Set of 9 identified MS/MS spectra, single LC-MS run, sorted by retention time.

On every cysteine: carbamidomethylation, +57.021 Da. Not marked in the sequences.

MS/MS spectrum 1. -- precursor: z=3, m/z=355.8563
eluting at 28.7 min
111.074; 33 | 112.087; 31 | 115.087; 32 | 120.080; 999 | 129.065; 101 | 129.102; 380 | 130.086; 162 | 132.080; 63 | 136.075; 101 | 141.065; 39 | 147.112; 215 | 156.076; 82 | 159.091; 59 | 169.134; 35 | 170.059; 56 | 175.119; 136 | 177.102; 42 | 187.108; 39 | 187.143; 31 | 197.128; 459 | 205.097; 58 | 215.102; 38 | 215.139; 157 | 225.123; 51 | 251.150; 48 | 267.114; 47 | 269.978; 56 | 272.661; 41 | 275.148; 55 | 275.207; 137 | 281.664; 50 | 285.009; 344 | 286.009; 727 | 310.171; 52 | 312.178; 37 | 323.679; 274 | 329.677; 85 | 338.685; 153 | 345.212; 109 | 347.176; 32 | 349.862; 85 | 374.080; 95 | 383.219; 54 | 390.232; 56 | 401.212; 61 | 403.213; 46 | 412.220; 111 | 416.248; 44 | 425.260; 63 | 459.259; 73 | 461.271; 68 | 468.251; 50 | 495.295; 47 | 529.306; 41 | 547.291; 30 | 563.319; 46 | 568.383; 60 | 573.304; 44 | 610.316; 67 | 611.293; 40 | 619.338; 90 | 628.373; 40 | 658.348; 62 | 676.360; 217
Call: EIFGGTADKK (99%)
Assignments:
120.08	immonium F
129.10	y1-H2O
676.36	y7
147.11	y1
130.09	y1-NH3
215.14	a2
338.69	y7++
275.21	y2
412.22	y8++
619.34	y6
329.68	y7-H2O++
461.27	y4
658.35	y7-H2O
390.23	y3
275.15	y8+++
310.17	y6++
225.12	b2-H2O
281.66	y5++
403.21	y8-H2O++
272.66	y5-H2O++
187.11	y3-NH3++

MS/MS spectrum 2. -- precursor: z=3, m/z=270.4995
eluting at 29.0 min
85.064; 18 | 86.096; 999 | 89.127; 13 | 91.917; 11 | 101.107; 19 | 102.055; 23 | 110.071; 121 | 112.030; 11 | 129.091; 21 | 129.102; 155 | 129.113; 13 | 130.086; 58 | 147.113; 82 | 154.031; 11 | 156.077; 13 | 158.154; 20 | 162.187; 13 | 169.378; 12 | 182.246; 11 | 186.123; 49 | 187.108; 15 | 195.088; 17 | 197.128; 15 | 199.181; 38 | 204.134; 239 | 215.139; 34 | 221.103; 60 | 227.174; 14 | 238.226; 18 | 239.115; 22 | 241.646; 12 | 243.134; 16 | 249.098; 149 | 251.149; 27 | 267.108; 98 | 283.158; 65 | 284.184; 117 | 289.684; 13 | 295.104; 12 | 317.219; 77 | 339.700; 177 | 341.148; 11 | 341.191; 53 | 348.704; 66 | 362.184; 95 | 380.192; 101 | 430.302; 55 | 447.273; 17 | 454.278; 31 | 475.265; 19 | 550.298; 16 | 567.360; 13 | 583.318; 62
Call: IEHLIGK (99%)
Assignments:
86.10	immonium L/I
204.13	y2
339.70	y6-H2O++
129.10	y1-H2O
249.10	internal-EH-H2O
110.07	immonium H
284.18	y5++
380.19	b3
267.11	internal-EH
362.18	b3-H2O
147.11	y1
317.22	y3
348.70	y6++
130.09	y1-NH3
430.30	y4
186.12	y2-H2O
199.18	internal-LI-CO
215.14	a2
251.15	internal-HL
102.06	immonium E
239.12	internal-EH-CO
475.27	b4-H2O
101.11	immonium K
243.13	b2
187.11	y2-NH3
227.17	internal-LI
567.36	y5

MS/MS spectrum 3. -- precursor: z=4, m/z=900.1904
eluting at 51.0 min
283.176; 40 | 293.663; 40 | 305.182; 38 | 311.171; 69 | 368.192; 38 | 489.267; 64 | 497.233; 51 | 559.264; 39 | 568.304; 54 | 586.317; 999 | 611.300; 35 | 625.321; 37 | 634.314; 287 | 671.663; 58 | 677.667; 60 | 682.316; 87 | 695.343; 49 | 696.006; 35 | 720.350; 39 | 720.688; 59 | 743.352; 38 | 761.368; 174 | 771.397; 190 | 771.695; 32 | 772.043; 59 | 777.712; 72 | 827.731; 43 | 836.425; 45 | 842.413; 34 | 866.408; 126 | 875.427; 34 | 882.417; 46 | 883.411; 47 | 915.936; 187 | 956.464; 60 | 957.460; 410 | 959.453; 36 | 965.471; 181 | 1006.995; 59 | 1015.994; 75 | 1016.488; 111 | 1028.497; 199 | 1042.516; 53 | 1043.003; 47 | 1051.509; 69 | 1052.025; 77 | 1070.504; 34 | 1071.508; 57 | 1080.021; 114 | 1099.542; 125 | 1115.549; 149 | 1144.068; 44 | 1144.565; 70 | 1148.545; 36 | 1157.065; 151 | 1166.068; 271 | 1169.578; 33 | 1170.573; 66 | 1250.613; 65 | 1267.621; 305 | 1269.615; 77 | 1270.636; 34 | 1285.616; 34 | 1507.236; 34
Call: VKSEDTTPGKDATSGQEVVTAGATPAAAGEGQPPSTGK (90%)
Assignments:
586.32	y6
957.46	y10
1267.62	y14
634.31	y14++
1166.07	b24++
1028.50	y11
771.40	y8
915.94	b18++
965.47	b19++
761.37	b7
1157.07	b24-H2O++
1115.55	b23++
866.41	b17++
1099.54	y12
1080.02	b22++
1016.49	b20++ isotope
1269.62	y28-NH3++
1015.99	b20++
777.71	b24+++
311.17	internal-PAAA
1051.51	b21++
1170.57	y13
1250.61	y14-NH3
489.27	y5
677.67	b20+++
956.46	b19-H2O++
1007.00	b20-H2O++
1071.51	b22-NH3++
568.30	y6-H2O
1042.52	b21-H2O++
497.23	internal-PAAAGE
883.41	y9-NH3
1043.00	b21-NH3++
882.42	y9-H2O
283.18	internal-PGK
293.66	y6++
720.35	y16++
559.26	b5
305.18	y3
743.35	b7-H2O
368.19	internal-PAAAG
1285.62	b27++
875.43	y20-H2O++

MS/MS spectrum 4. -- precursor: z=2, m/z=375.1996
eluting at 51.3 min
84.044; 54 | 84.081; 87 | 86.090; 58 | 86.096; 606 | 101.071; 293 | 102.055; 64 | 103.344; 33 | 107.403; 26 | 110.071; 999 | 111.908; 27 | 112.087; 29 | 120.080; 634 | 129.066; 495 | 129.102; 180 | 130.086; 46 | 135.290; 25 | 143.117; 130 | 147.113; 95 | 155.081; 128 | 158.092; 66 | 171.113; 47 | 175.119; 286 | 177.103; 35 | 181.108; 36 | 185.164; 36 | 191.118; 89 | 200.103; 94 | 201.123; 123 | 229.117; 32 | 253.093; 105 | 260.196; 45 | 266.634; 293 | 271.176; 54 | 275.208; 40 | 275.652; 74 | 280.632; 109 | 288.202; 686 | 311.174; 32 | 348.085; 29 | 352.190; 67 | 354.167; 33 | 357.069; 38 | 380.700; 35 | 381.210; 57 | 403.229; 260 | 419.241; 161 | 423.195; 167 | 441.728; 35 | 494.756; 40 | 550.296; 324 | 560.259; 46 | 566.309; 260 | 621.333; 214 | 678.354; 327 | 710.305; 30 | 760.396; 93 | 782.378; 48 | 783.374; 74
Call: AGAFDLR (99%)
Assignments:
288.20	y2
120.08	immonium F
86.10	immonium L/I
129.07	b2
678.35	y6
550.30	y4
101.07	a2
175.12	y1
403.23	y3
621.33	y5
201.12	internal-DL-CO
200.10	b3
275.65	y4++
158.09	y1-NH3
271.18	y2-NH3
229.12	internal-DL
311.17	y5++
112.09	immonium R-NH3
Likely interfering peptide: HDLGHFMLR, 3+, precursor 375.86. Ions: b2 253.09, y3 419.24, b4 423.20, b5 560.26, y4 566.31, y6 760.40

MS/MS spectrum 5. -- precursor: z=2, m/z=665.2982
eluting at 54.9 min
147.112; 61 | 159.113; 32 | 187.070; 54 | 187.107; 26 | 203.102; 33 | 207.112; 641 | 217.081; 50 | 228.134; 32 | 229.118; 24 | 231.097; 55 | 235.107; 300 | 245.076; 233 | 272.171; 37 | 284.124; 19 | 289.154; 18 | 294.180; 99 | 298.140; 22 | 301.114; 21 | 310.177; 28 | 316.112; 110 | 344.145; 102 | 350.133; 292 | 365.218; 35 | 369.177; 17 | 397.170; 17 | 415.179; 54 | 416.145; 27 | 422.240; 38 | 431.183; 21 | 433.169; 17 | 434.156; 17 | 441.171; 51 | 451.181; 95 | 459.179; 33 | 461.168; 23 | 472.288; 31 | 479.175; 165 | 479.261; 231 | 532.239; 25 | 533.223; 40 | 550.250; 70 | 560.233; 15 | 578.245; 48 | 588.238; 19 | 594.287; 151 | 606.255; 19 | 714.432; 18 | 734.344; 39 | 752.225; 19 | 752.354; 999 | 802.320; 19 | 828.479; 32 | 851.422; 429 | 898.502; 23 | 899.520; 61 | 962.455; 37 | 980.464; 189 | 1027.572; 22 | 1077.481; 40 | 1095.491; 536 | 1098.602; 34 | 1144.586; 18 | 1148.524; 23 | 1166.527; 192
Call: YADEVSADGGAFK (99%)
Assignments:
752.35	y8
207.11	a2
1095.49	y11
851.42	y9
235.11	b2
350.13	b3
245.08	internal-DE
479.26	y5
1166.53	y12
980.46	y10
479.18	b4
594.29	y6
316.11	internal-ADE
344.15	internal-DEV
294.18	y2
451.18	a4
550.25	a5
147.11	y1
415.18	internal-ADEV
187.07	internal-AD
217.08	internal-DE-CO
578.25	b5
1077.48	y11-H2O
734.34	y8-H2O
422.24	y4
962.46	y10-H2O
365.22	y3
159.11	internal-VS-CO
187.11	internal-VS
229.12	internal-EV
461.17	b4-H2O
1148.52	y12-H2O
301.11	internal-ADGG
560.23	b5-H2O

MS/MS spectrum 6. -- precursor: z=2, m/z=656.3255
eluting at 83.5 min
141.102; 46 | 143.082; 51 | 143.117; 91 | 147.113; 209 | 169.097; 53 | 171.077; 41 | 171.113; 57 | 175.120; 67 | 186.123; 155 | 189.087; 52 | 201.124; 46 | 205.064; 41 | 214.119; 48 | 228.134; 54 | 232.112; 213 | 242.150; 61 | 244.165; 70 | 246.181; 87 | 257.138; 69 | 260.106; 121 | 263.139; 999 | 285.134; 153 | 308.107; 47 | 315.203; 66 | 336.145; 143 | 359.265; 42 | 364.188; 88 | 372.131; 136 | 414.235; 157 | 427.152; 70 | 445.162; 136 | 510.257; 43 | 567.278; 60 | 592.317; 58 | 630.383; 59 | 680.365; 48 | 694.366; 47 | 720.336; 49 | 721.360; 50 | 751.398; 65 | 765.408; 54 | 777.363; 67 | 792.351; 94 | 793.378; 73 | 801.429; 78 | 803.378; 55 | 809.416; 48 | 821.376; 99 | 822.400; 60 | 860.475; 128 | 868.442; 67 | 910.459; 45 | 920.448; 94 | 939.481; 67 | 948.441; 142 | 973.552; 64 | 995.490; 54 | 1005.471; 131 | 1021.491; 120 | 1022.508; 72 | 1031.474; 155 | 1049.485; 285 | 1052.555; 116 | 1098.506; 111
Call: CVLAFEGLTSSK (90%)
Assignments:
232.11	a2
147.11	y1
260.11	b2
1052.56	y10
777.36	b7
868.44	y8
939.48	y9
721.36	y7
720.34	b6

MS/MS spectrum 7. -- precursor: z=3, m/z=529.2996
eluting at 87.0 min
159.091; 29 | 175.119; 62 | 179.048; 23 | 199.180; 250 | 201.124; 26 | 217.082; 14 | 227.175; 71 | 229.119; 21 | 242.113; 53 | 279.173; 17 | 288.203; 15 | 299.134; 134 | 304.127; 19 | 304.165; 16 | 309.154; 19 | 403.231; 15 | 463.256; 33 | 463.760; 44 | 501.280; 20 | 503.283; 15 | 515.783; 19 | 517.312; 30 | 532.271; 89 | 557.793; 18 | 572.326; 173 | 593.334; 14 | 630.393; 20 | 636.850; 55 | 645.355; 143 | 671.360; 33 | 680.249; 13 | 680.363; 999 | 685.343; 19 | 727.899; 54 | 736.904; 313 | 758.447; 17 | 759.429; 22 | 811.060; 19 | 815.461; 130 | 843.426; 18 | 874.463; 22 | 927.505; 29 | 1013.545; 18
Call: LLSELRDEIQTLR (99%)
Assignments:
680.36	y11++
736.90	y12++
199.18	a2
572.33	y9++
227.18	b2
175.12	y1
636.85	y10++
727.90	y12-H2O++
671.36	y11-H2O++
517.31	y4
201.12	internal-LS
759.43	y6
874.46	y7
630.39	y5
515.78	y8++
1013.55	y8-NH3
288.20	y2
217.08	internal-SE

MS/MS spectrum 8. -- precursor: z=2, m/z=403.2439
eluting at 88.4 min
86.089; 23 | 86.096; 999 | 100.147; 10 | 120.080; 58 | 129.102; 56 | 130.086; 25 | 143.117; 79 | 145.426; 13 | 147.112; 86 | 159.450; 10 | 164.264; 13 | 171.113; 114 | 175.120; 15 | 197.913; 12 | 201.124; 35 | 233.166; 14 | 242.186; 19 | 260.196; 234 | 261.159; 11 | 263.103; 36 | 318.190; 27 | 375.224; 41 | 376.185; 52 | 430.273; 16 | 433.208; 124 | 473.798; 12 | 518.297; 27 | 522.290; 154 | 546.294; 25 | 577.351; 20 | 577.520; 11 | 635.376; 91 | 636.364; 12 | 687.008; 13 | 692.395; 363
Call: LGIFDIK (99%)
Assignments:
86.10	immonium L/I
692.40	y6
260.20	y2
522.29	y4
433.21	internal-GIFD
171.11	b2
635.38	y5
147.11	y1
143.12	a2
120.08	immonium F
129.10	y1-H2O
376.19	internal-IFD
375.22	y3
263.10	internal-FD
318.19	y5++
518.30	a5
546.29	b5
130.09	y1-NH3
242.19	y2-H2O
233.17	internal-IF-CO
261.16	internal-IF

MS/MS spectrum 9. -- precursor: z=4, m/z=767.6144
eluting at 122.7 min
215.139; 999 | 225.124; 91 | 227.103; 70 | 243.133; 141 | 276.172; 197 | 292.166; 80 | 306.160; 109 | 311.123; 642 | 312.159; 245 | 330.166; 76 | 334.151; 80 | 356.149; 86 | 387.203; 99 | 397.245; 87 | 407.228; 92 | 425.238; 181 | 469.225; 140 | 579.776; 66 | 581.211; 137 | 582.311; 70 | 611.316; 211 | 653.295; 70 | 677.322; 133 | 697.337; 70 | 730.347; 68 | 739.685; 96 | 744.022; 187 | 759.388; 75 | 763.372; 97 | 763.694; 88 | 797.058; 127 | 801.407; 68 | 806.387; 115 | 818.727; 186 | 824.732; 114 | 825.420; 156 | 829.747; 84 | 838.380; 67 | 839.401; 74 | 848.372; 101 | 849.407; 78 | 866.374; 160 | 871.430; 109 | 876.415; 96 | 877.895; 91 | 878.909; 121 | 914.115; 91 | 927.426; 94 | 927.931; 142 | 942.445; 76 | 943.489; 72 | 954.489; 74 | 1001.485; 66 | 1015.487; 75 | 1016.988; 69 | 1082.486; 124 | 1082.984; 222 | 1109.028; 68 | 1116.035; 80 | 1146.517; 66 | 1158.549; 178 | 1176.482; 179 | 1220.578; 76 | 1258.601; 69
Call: EISLWFKPEELIDYKPCAHDWVYE (90%)
Assignments:
215.14	a2
311.12	y2
312.16	b3-H2O
1082.98	y17++ isotope
611.32	b5-H2O
276.17	internal-FK
425.24	b4-H2O
1176.48	y9
243.13	b2
469.23	internal-PEEL
581.21	internal-PCAHD
1082.49	y17++
824.73	b20+++
387.20	internal-SLW
225.12	b2-H2O
292.17	internal-YK
330.17	b3
942.45	y22+++
697.34	internal-PEELID
227.10	internal-PE
582.31	internal-PEELI

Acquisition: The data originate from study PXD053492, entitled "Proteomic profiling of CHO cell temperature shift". Sampled organism(s): Cricetulus griseus. Experimental condition: strain: CHO-K1 (monoclonal antibody producing); material: cells; medium: SFM-II; treatment: temperature shift to 31 °C. Digestion: trypsin. MS instrument: Orbitrap Eclipse | fragmentation: HCD.